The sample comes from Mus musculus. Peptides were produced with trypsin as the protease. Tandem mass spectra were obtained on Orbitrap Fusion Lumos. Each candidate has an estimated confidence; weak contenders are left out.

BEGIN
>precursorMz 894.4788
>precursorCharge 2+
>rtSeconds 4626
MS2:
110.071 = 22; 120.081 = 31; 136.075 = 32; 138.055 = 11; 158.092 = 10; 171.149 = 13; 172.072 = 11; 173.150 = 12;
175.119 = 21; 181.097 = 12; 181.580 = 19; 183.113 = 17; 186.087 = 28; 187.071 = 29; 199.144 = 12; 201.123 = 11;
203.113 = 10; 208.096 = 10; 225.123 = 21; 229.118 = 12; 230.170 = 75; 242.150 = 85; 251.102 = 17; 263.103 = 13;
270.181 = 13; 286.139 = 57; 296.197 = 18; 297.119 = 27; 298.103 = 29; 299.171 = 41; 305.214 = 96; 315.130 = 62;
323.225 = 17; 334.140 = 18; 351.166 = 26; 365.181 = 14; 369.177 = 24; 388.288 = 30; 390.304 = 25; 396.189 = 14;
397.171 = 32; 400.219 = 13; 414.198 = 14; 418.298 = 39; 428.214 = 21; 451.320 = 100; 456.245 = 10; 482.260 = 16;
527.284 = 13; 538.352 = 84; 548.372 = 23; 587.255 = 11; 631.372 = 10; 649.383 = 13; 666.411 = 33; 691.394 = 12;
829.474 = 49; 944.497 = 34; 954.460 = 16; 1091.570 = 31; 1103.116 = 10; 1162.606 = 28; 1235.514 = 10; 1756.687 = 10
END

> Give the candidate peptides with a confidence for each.
LQGEVVAFDYQSK[TMTpro] 99%

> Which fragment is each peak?
120.081: imm(F); 136.075: imm(Y); 225.123: b_2-NH3; 242.150: b_2; 270.181: internal VVA; 286.139: internal GEV; 297.119: internal QGE-H2O; 299.171: b_3; 305.214: tag ion; 315.130: internal QGE; 334.140: internal AFD; 400.219: a_4; 414.198: internal QGEV; 428.214: b_4; 451.320: y_1; 527.284: b_5; 538.352: y_2; 649.383: y_3-NH3; 666.411: y_3; 829.474: y_4; 944.497: y_5; 1091.570: y_6; 1162.606: y_7